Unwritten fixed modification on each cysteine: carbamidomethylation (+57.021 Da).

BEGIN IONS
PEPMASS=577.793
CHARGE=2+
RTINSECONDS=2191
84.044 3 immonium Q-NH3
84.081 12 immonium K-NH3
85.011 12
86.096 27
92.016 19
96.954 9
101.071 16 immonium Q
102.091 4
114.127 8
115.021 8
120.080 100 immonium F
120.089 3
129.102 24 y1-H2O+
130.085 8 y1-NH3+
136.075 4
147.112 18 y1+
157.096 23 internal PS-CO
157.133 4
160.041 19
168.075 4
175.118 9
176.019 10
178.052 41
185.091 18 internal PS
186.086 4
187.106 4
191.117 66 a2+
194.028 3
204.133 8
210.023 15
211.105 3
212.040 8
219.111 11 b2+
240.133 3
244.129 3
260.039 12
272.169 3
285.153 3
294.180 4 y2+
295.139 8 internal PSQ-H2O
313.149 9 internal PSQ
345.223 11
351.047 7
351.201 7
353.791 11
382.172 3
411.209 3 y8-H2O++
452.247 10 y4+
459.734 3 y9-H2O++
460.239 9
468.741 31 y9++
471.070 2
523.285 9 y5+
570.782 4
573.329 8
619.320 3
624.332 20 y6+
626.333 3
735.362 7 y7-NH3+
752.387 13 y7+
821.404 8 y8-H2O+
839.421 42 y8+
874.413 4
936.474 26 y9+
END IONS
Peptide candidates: {"AFPSQTAGTFK": 0.99}
Formula: C53H79N13O16
Intensity explained: 61%
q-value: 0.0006
Residues the ladder does not order: A1-F2, G8-T9

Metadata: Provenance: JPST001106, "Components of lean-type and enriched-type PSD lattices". Proteins were proteolysed with trypsin. The measurements used Q Exactive as the mass spectrometer and HCD for fragmentation.